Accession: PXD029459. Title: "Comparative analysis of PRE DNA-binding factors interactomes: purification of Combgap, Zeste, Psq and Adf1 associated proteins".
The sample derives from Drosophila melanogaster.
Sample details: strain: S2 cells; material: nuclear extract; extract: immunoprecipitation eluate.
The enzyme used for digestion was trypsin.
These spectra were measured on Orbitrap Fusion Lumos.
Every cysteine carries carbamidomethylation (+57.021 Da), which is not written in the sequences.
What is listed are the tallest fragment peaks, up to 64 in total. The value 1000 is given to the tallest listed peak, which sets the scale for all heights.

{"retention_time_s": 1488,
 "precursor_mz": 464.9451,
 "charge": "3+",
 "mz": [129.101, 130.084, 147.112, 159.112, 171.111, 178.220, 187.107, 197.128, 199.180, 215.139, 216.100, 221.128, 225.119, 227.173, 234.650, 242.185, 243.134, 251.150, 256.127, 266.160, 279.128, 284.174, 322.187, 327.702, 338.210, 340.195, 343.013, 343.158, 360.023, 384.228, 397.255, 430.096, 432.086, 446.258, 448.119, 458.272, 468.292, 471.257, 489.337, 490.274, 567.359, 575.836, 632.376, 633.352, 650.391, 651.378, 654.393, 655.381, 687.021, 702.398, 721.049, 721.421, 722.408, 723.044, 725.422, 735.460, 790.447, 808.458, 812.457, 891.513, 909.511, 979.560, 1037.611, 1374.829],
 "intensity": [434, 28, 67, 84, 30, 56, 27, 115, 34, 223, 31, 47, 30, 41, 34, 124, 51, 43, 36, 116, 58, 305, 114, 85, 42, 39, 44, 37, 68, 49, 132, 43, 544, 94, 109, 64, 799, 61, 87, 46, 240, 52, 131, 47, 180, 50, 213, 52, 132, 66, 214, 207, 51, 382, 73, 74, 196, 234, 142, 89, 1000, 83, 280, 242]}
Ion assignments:
y1-H2O: 129.101
y1-NH3: 130.084
y1: 147.112
internal-SV-CO: 159.112
internal-VA: 171.111
internal-SV: 187.107
internal-LL-CO: 199.180
a2: 215.139
b2-H2O: 225.119
internal-LL: 227.173
y4²⁺: 234.650
internal-LK: 242.185
b2: 243.134
internal-LH: 251.150
internal-PSA: 256.127
y2-H2O: 266.160
y2: 284.174
internal-ALH: 322.187
y6²⁺: 327.702
b3-H2O: 338.210
internal-PSAS: 343.158
y3: 397.255
y9-H2O²⁺: 446.258
y4: 468.292
b10-NH3²⁺: 490.274
y5: 567.359
b6-H2O: 650.391
b6-NH3: 651.378
y6: 654.393
b7-H2O: 721.421
b7-NH3: 722.408
y7: 725.422
b8-H2O: 808.458
y8: 812.457
y9-H2O: 891.513
y9: 909.511
b10-NH3: 979.560
y10: 1037.611
Best match: ELLKPSASVALHK, 99%
Modifications: none
Formula: C63H109N17O18
Share of listed intensity explained: 66%
Cleavages seen: 11 of 12
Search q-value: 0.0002
Residues whose order the peaks leave open: E1-L2